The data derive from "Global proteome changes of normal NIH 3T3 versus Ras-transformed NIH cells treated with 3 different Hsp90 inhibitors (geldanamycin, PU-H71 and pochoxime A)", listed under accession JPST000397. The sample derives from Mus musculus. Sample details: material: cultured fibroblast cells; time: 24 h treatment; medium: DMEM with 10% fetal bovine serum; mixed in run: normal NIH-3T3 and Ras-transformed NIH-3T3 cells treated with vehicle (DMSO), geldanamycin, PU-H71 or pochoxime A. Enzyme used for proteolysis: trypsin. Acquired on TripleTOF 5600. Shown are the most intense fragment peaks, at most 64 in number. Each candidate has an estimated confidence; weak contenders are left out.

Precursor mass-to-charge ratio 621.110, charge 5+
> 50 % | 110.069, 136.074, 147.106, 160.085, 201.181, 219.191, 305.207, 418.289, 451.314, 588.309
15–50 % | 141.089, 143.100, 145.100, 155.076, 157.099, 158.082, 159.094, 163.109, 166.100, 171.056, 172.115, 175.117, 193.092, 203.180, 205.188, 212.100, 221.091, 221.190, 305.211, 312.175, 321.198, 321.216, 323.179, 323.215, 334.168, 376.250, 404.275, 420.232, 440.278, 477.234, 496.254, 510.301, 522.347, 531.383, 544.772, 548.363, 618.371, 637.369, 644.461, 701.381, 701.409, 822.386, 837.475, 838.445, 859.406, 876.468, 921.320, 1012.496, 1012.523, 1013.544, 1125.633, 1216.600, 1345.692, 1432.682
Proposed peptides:
1. [+304.2054]-NWRDPDQTDGPGLGYLSSHIANVER	0.90
Modified residues: an iTRAQ 8-plex tag on the N-terminus
Formula: C127[13C]7H205N40[15N]O44
Cleavages seen: 11 of 24
Measured neutral mass: 3100.514 Da
Assignments:
- y1, 175.117
- y5, 588.309
- y6, 701.381
- y7, 838.445
- y9, 1012.523
- y12, 1345.692
- b4, 876.468
- b6^2, 544.772
- b7, 1216.600
- b9, 1432.682
- b12^2, 822.386
- int. GPG, 212.100
- imm. H, 110.069
- imm. Y, 136.074
- imm. W, 159.094
- tag ion, 305.211